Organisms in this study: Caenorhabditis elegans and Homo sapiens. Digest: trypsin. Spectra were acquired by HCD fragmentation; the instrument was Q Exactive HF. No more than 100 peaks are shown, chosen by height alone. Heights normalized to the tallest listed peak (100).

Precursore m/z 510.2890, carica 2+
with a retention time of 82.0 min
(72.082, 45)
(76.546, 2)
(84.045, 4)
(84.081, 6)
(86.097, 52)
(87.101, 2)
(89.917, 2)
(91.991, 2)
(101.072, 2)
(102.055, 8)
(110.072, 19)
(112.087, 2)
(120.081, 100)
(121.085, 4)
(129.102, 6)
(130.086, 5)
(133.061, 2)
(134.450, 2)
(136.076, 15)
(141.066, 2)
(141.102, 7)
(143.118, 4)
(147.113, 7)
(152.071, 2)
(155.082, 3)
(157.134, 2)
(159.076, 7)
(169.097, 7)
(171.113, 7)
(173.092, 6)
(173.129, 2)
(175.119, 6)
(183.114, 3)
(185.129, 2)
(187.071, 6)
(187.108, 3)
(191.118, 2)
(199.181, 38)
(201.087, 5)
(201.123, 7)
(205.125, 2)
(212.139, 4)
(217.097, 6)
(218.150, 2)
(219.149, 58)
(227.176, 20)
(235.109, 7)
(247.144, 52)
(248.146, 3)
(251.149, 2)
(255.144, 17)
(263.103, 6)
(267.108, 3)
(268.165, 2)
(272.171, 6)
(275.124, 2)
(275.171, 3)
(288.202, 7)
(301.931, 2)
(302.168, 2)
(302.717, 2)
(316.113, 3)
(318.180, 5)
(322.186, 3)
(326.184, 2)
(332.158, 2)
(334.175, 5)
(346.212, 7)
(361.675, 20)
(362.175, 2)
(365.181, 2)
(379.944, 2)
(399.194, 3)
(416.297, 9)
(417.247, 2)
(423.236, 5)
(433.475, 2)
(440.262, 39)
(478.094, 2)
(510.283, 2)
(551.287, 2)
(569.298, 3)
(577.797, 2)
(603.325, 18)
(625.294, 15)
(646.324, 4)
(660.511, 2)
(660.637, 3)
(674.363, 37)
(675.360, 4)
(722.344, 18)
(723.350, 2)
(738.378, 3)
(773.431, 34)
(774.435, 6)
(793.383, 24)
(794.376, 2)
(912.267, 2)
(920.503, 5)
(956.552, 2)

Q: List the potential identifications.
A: VFVAYPAPR
Reliability: 99%

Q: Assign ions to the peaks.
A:
72.082 → Imm-V
112.087 → Imm-R-NH3
120.081 → Imm-F
121.085 → Imm-F iso1
136.076 → Imm-Y
141.102 → internal PA-CO
143.118 → internal VA-CO
169.097 → internal PA
171.113 → internal VA
175.119 → y1
219.149 → a2
235.109 → internal AY
247.144 → b2
248.146 → b2 iso1
255.144 → y2-NH3
272.171 → y2
302.168 → y5 2+
318.180 → internal FVA
326.184 → y3-NH3
332.158 → internal AYP
334.175 → internal VAY
346.212 → b3
417.247 → b4
423.236 → y4-NH3
440.262 → y4
603.325 → y5
674.363 → y6
675.360 → y6 iso1
773.431 → y7
774.435 → y7 iso1
920.503 → y8

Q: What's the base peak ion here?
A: m/z 120.081, ion Imm-F, the immonium ion of phenylalanine.

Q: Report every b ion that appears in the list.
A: b2, b3 and b4.

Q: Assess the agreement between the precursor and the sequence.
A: +3.4 ppm, based on a calculated m/z of 510.2873.